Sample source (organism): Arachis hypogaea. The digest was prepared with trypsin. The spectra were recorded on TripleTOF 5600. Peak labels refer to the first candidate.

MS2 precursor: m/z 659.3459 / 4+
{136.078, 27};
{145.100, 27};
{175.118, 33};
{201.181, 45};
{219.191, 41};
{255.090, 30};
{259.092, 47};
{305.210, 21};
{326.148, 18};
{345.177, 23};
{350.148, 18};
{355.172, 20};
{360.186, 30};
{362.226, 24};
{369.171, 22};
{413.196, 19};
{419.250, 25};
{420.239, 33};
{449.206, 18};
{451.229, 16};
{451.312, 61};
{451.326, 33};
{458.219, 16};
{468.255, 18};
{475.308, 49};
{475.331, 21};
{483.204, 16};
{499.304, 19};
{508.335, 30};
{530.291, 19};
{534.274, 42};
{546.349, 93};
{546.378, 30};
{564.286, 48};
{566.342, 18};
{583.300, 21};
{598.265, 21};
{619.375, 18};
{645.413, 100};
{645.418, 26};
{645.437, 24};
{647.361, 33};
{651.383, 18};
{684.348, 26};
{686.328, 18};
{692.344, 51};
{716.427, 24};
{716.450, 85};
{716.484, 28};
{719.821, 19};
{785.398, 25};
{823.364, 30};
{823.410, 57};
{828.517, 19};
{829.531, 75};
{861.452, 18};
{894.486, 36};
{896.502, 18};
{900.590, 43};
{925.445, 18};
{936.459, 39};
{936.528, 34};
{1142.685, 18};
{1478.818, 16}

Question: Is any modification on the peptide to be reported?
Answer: Yes, an iTRAQ 8-plex tag on the N-terminus.

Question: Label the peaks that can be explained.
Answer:
| m/z | ion |
|---|---|
| 175.118 | y1 |
| 360.186 | y3 |
| 564.286 | y5 |
| 692.344 | y6 |
| 823.410 | y7 |
| 936.459 | y8 |
| 362.226 | b1 |
| 475.308 | b2 |
| 546.349 | b3 |
| 645.418 | b4 |
| 716.450 | b5 |
| 829.531 | b6 |
| 900.590 | b7 |
| 1142.685 | b9 |
| 305.210 | intact tag |

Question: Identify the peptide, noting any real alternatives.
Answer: (itraq8)-GLAVAIAQNVDTGAILMQGFANR
ID confidence: firm, 99%
Competing matches: none in contention

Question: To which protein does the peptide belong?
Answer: Phosphoribosyl-AMP cyclohydrolase domain-containing protein (Ahy_B06g084447, A0A444YRX3), residues 65 to 87.

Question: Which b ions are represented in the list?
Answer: b1, b2, b3, b4, b5, b6, b7 and b9.

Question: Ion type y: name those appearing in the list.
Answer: y1, y3, y5, y6, y7 and y8.

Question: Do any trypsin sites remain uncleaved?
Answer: Count: 0.